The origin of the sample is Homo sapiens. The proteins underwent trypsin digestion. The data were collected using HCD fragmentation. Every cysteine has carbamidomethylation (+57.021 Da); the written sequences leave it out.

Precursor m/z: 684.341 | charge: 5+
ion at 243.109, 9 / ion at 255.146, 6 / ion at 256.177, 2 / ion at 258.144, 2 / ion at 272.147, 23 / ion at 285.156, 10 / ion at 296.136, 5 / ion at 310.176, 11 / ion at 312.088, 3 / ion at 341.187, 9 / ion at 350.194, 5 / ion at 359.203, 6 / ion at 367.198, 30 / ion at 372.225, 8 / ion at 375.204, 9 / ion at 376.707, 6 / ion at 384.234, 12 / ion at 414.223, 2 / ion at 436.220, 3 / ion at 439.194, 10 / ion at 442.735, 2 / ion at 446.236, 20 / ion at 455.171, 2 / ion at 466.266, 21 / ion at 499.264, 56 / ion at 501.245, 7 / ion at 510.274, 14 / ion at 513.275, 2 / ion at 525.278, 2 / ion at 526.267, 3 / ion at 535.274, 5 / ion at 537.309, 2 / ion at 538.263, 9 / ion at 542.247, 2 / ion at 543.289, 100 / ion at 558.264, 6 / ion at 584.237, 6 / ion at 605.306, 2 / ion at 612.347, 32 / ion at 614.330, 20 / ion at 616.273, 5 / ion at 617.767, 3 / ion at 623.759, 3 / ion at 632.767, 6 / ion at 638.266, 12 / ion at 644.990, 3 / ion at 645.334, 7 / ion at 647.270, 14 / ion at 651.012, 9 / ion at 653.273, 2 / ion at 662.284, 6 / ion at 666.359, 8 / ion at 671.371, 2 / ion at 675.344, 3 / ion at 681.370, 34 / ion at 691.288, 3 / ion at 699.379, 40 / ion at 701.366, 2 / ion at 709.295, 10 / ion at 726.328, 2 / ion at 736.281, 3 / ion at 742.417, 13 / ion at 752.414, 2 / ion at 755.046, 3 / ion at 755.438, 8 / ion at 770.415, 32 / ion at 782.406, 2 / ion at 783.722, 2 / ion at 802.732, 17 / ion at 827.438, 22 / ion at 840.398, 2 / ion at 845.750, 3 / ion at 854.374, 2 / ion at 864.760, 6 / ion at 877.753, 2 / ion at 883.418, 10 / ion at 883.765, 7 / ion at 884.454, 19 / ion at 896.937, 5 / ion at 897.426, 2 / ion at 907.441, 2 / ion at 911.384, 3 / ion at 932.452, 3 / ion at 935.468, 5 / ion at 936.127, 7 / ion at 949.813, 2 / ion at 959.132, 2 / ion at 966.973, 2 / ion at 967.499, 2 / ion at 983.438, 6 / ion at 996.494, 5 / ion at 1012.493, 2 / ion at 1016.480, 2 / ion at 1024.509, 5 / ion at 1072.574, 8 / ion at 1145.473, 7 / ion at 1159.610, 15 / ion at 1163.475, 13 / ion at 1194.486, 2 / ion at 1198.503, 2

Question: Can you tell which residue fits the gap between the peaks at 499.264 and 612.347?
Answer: The observed gap, 113.083, agrees with the residue mass of leucine or isoleucine (L/I), 113.084.

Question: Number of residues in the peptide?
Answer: Length: 34 residues.

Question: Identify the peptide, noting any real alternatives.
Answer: RVQDLSAGGQGSLTDSGPERRPEGPGAQAPSSPR
P(correct): 0.99
Alternatives: none in contention

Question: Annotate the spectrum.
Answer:
243.109	int GGQ
255.146	y2-NH3
256.177	b2
258.144	int GSL
272.147	y5(2+)
341.187	y3-H2O
350.194	b6(2+)
359.203	y3
376.707	b7-H2O(2+)
384.234	b3
414.223	b8(2+)
442.735	b9(2+)
446.236	y4
499.264	b4
525.278	y5-H2O
526.267	y5-NH3
535.274	b11(2+)
543.289	y5
612.347	b5
614.330	y6
644.990	y19(3+)
681.370	b6-H2O
699.379	b6
742.417	a7
752.414	b7-H2O
770.415	b7
783.722	y23(3+)
802.732	y24(3+)
827.438	b8
883.418	y27(3+)
884.454	b9
935.468	b28(3+)
936.127	y29(3+)
959.132	b29(3+)
966.973	y19(2+)
967.499	y10
1024.509	y11

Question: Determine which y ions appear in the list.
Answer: y3, y4, y5, y6, y10, y11, y19, y23, y24, y27 and y29.